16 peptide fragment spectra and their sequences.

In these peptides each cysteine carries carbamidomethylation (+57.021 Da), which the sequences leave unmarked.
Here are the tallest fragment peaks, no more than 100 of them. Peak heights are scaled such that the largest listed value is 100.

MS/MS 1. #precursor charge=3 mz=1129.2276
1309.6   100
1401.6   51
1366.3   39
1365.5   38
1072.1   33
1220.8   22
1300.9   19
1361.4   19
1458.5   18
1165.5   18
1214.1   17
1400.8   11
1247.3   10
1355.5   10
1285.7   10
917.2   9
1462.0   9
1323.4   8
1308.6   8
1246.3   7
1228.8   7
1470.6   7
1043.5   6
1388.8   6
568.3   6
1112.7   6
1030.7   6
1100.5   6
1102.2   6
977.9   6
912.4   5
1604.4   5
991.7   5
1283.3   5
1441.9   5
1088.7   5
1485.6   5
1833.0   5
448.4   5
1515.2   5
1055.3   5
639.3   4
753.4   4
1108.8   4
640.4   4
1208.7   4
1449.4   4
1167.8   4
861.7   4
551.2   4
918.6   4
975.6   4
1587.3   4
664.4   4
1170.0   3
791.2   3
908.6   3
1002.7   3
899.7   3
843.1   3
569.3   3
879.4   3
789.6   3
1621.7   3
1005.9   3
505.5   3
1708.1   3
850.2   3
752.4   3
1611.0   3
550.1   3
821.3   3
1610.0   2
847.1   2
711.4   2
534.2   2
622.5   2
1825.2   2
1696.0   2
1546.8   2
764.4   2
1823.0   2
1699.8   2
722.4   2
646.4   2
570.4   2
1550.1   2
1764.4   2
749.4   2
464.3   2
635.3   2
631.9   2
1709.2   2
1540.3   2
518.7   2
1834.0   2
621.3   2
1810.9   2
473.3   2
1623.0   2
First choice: ETGANLAICQWGFDDEANHLLLQNNLPAVR[Label:13C(6)]
Certainty: 90%
Ions assigned:
y4 448.4
b6-H2O 568.3
b7-H2O 639.3
b8-H2O 752.4
b8-NH3 753.4
y7 789.6
y8 917.2
y9 1030.7
y21²⁺ 1228.8
y22²⁺ 1308.6
y23²⁺ 1365.5
y24²⁺ 1400.8
b14-NH3 1546.8
y15 1708.1
y15+i 1709.2
y16 1823.0

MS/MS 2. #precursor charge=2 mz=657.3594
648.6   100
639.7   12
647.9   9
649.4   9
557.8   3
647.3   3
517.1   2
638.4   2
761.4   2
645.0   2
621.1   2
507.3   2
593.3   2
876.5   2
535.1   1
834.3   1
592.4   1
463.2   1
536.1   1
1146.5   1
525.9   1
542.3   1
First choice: QATHDQAVQALK[Label:2H(4)]
Certainty: 99%
Ions assigned:
y10²⁺ 557.8
p-H2O²⁺ 648.6

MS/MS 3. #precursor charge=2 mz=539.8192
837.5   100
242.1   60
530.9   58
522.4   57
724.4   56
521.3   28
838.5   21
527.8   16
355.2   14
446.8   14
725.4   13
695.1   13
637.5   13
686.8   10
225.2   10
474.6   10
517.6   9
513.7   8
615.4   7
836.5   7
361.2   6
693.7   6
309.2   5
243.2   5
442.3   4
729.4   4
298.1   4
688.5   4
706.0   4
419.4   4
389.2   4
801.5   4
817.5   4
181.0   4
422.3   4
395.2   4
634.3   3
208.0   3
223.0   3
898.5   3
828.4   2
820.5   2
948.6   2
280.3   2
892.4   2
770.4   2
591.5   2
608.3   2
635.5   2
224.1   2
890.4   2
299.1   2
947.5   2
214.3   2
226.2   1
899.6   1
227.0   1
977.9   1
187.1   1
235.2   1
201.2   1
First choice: LQISTNLQR[Label:13C(6)]
Certainty: 99%
Ions assigned:
y1 181.0
b2-NH3 225.2
b2 242.1
y2 309.2
b3 355.2
y7²⁺ 419.4
y3 422.3
b4 442.3
p-H2O²⁺ 530.9
y5 637.5
y6 724.4
y6+i 725.4
b7 770.4
y7-NH3 820.5
y7 837.5
y7+i 838.5
b8 898.5
b8+i 899.6
y8-H2O 947.5

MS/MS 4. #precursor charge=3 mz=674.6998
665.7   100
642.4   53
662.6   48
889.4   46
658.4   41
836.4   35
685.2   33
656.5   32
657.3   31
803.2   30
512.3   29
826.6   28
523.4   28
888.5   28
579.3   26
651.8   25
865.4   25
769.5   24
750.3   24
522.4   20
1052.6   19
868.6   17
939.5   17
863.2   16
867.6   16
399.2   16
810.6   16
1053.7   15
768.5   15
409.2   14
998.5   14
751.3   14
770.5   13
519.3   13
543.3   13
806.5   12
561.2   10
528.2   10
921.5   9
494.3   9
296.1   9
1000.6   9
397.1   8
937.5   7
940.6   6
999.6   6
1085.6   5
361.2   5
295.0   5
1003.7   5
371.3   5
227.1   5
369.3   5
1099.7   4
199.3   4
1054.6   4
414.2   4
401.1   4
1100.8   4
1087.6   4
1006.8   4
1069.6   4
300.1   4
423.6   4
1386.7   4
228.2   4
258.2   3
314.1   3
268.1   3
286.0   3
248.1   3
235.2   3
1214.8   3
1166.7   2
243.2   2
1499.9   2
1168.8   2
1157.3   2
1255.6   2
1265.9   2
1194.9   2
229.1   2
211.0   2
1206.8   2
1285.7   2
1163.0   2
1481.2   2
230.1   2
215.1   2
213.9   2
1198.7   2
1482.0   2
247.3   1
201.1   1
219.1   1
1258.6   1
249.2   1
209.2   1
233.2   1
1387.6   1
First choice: IIGLDQVAGMSETALPGAFK[Label:2H(4)]
Certainty: 98%
Ions assigned:
b2 227.1
y3 369.3
b4 397.1
y4-NH3 409.2
b5-H2O 494.3
b5 512.3
y5 523.4
b11²⁺ 543.3
y13²⁺ 642.4
b13²⁺ 658.4
b14-H2O²⁺ 685.2
b15²⁺ 750.3
b8 810.6
b18²⁺ 863.2
b9 867.6
y9 937.5
b10 998.5
b10+i 999.6
b11 1085.6
b12 1214.8
b14 1386.7
b14+i 1387.6
b15 1499.9

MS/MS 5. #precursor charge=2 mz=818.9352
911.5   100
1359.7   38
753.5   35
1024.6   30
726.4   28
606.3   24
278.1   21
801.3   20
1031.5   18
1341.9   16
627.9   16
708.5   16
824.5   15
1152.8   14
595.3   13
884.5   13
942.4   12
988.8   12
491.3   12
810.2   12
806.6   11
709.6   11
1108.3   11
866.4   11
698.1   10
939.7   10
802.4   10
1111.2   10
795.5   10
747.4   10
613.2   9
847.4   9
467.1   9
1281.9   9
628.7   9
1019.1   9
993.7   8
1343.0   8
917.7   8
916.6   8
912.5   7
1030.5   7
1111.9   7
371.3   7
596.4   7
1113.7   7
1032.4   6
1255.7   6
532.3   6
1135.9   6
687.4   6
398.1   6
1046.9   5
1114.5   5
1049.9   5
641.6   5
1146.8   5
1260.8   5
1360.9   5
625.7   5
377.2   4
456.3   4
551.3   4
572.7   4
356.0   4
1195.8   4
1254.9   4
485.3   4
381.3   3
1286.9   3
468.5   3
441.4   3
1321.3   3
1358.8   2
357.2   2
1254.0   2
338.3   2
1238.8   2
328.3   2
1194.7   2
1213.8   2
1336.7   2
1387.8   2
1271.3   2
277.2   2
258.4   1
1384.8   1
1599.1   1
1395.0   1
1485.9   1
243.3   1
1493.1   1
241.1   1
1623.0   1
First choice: ELLEQISAFDNVPR[Label:13C(6)]
Certainty: 99%
Ions assigned:
y2 278.1
a3 328.3
b3-H2O 338.3
y3 377.2
y8²⁺ 456.3
b4 485.3
y4 491.3
b5-H2O 595.3
y5 606.3
y11²⁺ 641.6
y12²⁺ 698.1
b6-H2O 708.5
b6 726.4
y6 753.5
b7-H2O 795.5
p-H2O²⁺ 810.2
y7 824.5
b8 884.5
y8 911.5
y8+i 912.5
y9 1024.6
b9 1031.5
b9+i 1032.4
y10 1152.8
b11 1260.8
b12 1359.7
b12+i 1360.9

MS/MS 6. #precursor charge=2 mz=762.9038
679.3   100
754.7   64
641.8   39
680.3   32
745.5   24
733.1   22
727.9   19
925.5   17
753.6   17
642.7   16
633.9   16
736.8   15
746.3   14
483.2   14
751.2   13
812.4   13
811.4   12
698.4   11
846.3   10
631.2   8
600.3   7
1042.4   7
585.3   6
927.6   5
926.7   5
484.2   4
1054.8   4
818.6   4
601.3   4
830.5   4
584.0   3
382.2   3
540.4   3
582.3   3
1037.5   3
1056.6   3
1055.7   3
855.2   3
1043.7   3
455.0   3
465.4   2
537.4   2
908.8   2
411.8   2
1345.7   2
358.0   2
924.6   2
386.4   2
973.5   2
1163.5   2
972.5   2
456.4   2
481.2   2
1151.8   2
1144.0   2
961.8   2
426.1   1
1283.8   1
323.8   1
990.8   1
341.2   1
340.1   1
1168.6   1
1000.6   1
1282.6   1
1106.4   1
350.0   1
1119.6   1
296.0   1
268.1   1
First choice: LENNENK[Label:2H(4)]PVTNSR[Label:13C(6)]
Certainty: 99%
Ions assigned:
y3 382.2
y4 483.2
y4+i 484.2
b5 600.3
b5+i 601.3
y11²⁺ 641.8
y6 679.3
y6+i 680.3
p-H2O²⁺ 753.6
p-NH3²⁺ 754.7
y7 811.4
b7 846.3
y8 925.5
y8+i 926.7
y9-NH3 1037.5
b9 1042.4

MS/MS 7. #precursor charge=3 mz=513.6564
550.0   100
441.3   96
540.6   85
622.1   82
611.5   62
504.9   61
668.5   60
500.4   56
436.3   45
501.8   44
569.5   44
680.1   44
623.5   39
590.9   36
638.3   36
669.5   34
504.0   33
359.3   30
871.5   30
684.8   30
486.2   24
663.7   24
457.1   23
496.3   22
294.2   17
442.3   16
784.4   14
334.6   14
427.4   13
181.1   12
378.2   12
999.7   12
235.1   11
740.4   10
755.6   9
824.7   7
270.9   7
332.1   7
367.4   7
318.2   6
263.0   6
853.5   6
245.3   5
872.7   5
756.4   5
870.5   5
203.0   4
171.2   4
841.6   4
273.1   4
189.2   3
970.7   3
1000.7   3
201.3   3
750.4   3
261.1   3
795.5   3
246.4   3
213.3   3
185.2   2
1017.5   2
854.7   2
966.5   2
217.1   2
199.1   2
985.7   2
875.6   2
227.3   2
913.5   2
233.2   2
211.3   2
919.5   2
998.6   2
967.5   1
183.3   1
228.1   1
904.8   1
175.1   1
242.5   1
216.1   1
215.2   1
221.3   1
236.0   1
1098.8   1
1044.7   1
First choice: K[Label:2H(4)]LLPLVSDEVFIR[Label:13C(6)]
Certainty: 99%
Ions assigned:
y1 181.1
y4²⁺ 270.9
y2 294.2
b6²⁺ 334.6
b3 359.3
b7²⁺ 378.2
y7²⁺ 436.3
y3 441.3
y3+i 442.3
y8²⁺ 486.2
b9²⁺ 500.4
y4 540.6
b10²⁺ 550.0
b5 569.5
y10²⁺ 590.9
b11²⁺ 623.5
b6 668.5
b12²⁺ 680.1
b7 755.6
b7+i 756.4
y6 784.4
b8 870.5
y7 871.5
y7+i 872.7
y8 970.7
b9 999.7
b9+i 1000.7

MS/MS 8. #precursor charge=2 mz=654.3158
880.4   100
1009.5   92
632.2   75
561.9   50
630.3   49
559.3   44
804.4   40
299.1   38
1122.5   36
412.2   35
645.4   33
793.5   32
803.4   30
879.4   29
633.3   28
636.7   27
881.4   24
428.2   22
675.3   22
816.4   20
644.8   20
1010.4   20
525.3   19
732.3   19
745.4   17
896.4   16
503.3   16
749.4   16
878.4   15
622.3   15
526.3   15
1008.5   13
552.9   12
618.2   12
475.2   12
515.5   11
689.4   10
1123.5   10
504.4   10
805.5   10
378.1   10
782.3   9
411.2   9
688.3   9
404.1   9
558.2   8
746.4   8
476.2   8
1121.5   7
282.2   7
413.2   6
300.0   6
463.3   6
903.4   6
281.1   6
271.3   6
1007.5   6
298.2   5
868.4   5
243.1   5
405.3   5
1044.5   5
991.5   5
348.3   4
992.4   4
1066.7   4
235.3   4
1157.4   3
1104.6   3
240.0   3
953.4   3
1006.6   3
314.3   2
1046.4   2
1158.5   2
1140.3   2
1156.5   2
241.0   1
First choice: NALESYAFNM[Oxidation]K[Label:2H(4)]
Certainty: 99%
Ions assigned:
a3 271.3
b3-NH3 282.2
y2 298.2
b3 299.1
b4-NH3 411.2
y3 412.2
y3+i 413.2
b4 428.2
y9-H2O²⁺ 552.9
y4 559.3
y9²⁺ 561.9
y5 630.3
p-H2O²⁺ 645.4
b7-NH3 732.3
b7 749.4
y6 793.5
a8 868.4
b8-H2O 878.4
b8-NH3 879.4
y7 880.4
y7+i 881.4
b8 896.4
y8-H2O 991.5
y8 1009.5
y9-H2O 1104.6
y9 1122.5
y9+i 1123.5
b10 1157.4
b10+i 1158.5

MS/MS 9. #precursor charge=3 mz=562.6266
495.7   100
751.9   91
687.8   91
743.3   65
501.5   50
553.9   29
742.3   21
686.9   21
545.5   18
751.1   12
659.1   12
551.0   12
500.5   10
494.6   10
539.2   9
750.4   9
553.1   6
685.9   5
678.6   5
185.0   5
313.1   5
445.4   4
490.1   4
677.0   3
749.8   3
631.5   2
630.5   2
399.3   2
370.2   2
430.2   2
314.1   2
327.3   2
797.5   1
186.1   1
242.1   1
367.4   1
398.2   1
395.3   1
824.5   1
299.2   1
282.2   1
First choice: AIQGGTSHHLGQNFSK[Label:2H(4)]
Certainty: 90%
Ions assigned:
b2 185.0
b3 313.1
b9²⁺ 445.4
y14³⁺ 501.5
y15³⁺ 539.2
y12²⁺ 659.1
y13²⁺ 687.8
y14-H2O²⁺ 742.3
y14²⁺ 751.9

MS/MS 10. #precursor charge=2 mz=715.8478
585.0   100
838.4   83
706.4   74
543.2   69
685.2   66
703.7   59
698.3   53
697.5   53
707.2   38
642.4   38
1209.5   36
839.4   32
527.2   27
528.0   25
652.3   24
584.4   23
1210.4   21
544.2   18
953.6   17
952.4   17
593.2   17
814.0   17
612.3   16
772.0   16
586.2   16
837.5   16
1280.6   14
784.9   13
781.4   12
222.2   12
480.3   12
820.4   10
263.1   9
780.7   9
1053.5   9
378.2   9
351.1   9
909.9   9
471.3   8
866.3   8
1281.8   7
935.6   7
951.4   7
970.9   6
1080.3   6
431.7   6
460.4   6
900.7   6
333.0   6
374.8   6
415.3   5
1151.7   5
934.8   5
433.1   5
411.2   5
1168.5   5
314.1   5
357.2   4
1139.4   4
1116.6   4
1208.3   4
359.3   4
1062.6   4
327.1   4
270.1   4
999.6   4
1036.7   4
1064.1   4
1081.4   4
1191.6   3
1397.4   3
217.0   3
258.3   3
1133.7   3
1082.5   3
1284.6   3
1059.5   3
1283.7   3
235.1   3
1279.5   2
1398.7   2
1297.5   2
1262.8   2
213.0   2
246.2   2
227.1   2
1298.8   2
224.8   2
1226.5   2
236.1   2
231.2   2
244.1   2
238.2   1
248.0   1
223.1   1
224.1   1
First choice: FDDTNPEK[Label:2H(4)]EEAK[Label:2H(4)]
Certainty: 99%
Ions assigned:
y2 222.2
a2 235.1
b2 263.1
y3 351.1
b3 378.2
y4 480.3
y9²⁺ 527.2
y10²⁺ 585.0
b5 593.2
y5 612.3
y11²⁺ 642.4
p-H2O²⁺ 706.4
y7-H2O 820.4
y7 838.4
y7+i 839.4
b8 951.4
y8 952.4
y9 1053.5
b9-H2O 1062.6
b9 1080.3
b9+i 1081.4
y10 1168.5
b10-H2O 1191.6
b10 1209.5
b10+i 1210.4
b11 1280.6
b11+i 1281.8
y11 1283.7

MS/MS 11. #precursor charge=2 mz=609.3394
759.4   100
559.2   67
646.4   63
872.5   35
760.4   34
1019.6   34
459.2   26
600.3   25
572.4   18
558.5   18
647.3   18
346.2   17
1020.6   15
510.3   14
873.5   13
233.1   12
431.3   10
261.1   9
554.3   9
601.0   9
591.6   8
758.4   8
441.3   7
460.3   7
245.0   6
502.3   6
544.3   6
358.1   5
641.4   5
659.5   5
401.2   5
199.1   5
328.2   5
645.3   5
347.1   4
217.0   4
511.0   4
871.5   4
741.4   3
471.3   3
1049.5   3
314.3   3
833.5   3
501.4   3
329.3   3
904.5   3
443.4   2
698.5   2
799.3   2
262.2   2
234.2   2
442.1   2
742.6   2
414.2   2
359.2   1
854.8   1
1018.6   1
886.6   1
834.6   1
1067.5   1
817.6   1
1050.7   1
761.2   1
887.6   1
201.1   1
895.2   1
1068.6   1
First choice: TPFLLSGTSYK[Label:2H(4)]
Certainty: 99%
Ions assigned:
b2 199.1
y2 314.3
b3-H2O 328.2
b3 346.2
y3 401.2
a4 431.3
b4-H2O 441.3
b4-H2O+i 442.1
b4 459.2
b4+i 460.3
y4 502.3
y9²⁺ 510.3
b5-H2O 554.3
y5 559.2
b5 572.4
p-H2O²⁺ 600.3
b6-H2O 641.4
y6 646.4
y6+i 647.3
b6 659.5
b7-H2O 698.5
y7-H2O 741.4
y7-H2O+i 742.6
y7 759.4
y7+i 760.4
y8 872.5
y8+i 873.5
b9 904.5
y9 1019.6
y9+i 1020.6
b10-H2O 1049.5

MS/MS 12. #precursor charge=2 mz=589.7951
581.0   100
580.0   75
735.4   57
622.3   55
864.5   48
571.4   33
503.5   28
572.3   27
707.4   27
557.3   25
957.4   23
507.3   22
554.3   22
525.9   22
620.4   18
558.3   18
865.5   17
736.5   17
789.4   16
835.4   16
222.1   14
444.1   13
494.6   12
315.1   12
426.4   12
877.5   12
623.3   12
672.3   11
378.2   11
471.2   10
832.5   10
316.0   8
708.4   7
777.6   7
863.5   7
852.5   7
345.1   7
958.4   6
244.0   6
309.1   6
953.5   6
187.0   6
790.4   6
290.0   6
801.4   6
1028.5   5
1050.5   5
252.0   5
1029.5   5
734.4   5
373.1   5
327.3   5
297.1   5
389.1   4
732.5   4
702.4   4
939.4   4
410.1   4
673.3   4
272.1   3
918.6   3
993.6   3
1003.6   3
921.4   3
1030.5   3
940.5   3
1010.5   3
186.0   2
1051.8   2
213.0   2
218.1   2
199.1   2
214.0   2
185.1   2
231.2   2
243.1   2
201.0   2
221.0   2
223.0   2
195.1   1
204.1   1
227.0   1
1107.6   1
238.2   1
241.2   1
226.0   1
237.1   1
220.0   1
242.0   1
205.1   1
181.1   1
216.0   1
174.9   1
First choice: AGGEELDEGVAK[Label:2H(4)]
Certainty: 99%
Ions assigned:
b3 186.0
y2 222.1
b4-H2O 297.1
b4 315.1
y4 378.2
b5 444.1
y5 507.3
y10²⁺ 525.9
y11²⁺ 554.3
b6 557.3
p-H2O²⁺ 581.0
y6 622.3
y6+i 623.3
b7 672.3
b7+i 673.3
y7 735.4
y7+i 736.5
b8 801.4
y8 864.5
y8+i 865.5
b10-H2O 939.4
b10-H2O+i 940.5
b10 957.4
b10+i 958.4
y9 993.6
b11-H2O 1010.5
b11 1028.5
y10 1050.5

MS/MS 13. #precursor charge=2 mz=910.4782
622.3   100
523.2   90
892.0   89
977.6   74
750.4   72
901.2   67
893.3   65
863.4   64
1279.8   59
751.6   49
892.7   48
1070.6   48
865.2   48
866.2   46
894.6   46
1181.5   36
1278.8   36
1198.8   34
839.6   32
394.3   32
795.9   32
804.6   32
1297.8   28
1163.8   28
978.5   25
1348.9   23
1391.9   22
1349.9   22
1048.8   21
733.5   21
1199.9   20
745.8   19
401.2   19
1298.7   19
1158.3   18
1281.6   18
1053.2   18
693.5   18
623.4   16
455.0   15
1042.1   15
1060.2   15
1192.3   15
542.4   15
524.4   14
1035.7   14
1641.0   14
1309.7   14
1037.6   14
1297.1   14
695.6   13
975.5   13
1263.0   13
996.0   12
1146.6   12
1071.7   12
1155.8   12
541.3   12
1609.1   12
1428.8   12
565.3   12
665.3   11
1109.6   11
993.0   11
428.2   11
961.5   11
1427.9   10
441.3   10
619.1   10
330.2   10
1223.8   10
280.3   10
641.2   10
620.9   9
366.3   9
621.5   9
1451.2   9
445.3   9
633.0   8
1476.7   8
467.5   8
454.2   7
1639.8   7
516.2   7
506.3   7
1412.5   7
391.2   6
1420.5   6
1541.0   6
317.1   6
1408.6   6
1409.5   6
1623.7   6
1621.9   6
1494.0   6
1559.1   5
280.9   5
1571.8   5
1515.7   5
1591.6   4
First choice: LVSELDDANLQVENVR[Label:13C(6)]
Certainty: 99%
Ions assigned:
y2 280.3
y3 394.3
a4 401.2
y4-NH3 506.3
y4 523.2
b5 542.4
y5 622.3
y5+i 623.4
y6-NH3 733.5
y6 750.4
y14²⁺ 804.6
y7 863.4
p-H2O²⁺ 901.2
y8 977.6
y8+i 978.5
y9 1048.8
b10 1070.6
b10+i 1071.7
y10-NH3 1146.6
y10 1163.8
b11 1198.8
b11+i 1199.9
y11 1278.8
b12 1297.8
b12+i 1298.7
y12 1391.9
b13-H2O 1408.6
b13-H2O+i 1409.5
b14 1541.0
b15-H2O 1621.9
b15 1639.8

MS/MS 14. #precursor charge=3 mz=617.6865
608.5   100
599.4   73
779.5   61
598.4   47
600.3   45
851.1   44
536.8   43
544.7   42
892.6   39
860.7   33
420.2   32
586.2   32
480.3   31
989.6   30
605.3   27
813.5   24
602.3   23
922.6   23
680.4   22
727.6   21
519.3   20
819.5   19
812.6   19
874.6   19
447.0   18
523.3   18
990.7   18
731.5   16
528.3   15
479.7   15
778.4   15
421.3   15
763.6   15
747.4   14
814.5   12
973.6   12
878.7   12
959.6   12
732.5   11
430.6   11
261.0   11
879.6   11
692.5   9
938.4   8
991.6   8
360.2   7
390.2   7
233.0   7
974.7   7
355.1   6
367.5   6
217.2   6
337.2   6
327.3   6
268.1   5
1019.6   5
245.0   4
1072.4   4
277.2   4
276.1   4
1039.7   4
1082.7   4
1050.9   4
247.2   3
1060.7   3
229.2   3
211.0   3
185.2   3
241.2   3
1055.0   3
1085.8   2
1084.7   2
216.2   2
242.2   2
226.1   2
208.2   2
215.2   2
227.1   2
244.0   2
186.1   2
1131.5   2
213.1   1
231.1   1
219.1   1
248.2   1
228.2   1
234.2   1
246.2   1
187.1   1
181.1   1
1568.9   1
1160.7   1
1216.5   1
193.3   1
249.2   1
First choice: K[Label:2H(4)]VQSDGQIVLVDDWIK[Label:2H(4)]
Certainty: 99%
Ions assigned:
y2-NH3 247.2
b3 360.2
y6²⁺ 390.2
b8²⁺ 430.6
y7²⁺ 447.0
b9²⁺ 480.3
b10²⁺ 536.8
b11²⁺ 586.2
y5 680.4
b13-H2O²⁺ 692.5
b7 747.4
y6 779.5
b15²⁺ 851.1
y7-H2O 874.6
y7 892.6
b9 959.6
y8-H2O 973.6
y8-H2O+i 974.7

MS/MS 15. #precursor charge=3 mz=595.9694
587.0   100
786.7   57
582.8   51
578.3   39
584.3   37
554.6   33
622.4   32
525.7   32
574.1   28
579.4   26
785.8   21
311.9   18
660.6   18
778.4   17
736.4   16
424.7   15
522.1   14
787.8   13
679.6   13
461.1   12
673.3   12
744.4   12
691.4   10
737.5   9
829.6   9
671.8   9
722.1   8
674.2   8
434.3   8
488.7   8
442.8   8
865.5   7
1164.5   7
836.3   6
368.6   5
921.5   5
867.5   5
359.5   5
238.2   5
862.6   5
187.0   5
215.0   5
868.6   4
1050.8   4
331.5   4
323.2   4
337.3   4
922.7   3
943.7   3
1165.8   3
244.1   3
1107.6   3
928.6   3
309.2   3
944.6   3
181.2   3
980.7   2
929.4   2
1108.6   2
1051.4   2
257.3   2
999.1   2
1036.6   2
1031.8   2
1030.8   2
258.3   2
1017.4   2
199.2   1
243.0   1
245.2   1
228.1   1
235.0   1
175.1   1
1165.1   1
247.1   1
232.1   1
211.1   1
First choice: DVGR[Label:13C(6)]PNFEEGGPTSVGR[Label:13C(6)]
Certainty: 99%
Ions assigned:
y1 181.2
y2 238.2
y6²⁺ 311.9
y3 337.3
b4 434.3
y5 525.7
b10²⁺ 554.6
b11-H2O²⁺ 574.1
b11²⁺ 582.8
y6 622.4
y7 679.6
y8 736.4
y8+i 737.5
y15²⁺ 786.7
y16²⁺ 836.3
y9 865.5
b8 921.5
b9 1050.8
b10 1107.6
b10+i 1108.6
b11 1164.5

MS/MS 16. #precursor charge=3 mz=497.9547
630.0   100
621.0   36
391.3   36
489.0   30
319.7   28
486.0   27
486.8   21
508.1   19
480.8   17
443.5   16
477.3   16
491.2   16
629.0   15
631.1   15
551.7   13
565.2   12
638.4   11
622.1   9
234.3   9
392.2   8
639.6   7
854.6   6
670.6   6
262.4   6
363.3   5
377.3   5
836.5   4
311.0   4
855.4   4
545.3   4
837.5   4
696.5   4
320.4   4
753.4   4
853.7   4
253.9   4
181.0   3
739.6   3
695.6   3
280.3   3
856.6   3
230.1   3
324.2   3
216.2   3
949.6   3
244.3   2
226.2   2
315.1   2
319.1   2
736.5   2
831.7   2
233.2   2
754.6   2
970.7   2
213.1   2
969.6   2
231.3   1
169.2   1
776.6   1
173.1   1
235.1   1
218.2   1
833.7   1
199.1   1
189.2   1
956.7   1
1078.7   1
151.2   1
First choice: TK[Label:2H(4)]EDEK[Label:2H(4)]DDK[Label:2H(4)]PIR[Label:13C(6)]
Certainty: 99%
Ions assigned:
b2-H2O 216.2
b2 234.3
y4²⁺ 262.4
y5²⁺ 319.7
b3 363.3
y3 391.3
y3+i 392.2
y7²⁺ 443.5
y8²⁺ 508.1
b9²⁺ 551.7
y9²⁺ 565.2
y10-H2O²⁺ 621.0
y10²⁺ 630.0
y5 638.4
y6-NH3 736.5
b6 739.6
y6 753.4
y6+i 754.6
b7-H2O 836.5
b7 854.6
b7+i 855.4

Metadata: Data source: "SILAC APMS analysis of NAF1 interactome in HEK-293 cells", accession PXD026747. The sample was prepared from Homo sapiens. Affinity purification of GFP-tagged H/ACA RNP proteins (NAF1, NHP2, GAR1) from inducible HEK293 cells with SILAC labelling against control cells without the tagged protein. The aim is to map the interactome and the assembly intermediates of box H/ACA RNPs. Digestion: trypsin. These spectra were measured on LTQ Orbitrap Elite. Fragment masses are of low resolution, good to about 0.5 m/z.